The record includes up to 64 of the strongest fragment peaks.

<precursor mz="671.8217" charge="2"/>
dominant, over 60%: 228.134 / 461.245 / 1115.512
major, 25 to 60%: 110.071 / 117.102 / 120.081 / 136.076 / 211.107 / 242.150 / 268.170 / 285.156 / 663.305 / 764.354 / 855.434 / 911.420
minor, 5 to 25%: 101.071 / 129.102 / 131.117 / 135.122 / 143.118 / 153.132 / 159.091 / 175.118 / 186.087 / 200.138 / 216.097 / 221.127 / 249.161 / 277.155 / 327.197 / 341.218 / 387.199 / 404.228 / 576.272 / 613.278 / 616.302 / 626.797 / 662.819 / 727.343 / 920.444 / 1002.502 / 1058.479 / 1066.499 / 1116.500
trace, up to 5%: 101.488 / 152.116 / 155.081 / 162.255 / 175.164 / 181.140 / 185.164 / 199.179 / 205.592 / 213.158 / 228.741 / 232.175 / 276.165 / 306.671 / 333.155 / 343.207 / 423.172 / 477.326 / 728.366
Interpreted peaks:
175.118	y1
276.165	y2
461.245	y4
576.272	y5
663.305	y6
764.354	y7
911.420	y8
1058.479	y9
1115.512	y10
228.134	b2
285.156	b3
613.278	y11-H2O^2
211.107	b2-NH3
200.138	a2
662.819	parent-H2O^2
186.087	int. QG
333.155	int. QGF
101.071	Imm-Q
120.081	Imm-F
Best match: VQGFFTSN[Deamidated]NATR
Confidence: almost certain
Other candidates: none found
Modifications: deamidation on N8
Molecular formula: C58H87N17O20
Theoretical neutral mass: 1341.6313 Da
Intensity explained: 58%
Cleavages seen: 9 of 11
From protein: 26S proteasome non-ATPase regulatory subunit 3 (PSMD3, O43242)

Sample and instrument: This sample is of Homo sapiens origin. The sample: strain: HCA2-hTert; material: primary fibroblasts; genotype: ATG7 knockout; treatment: heavy SILAC labeling (13C6 Arg, 13C6 Lys); time: 2 days of labeling; medium: SILAC MEM with 15% dialyzed FBS; setting: confluent quiescent culture. The fragments were produced by HCD.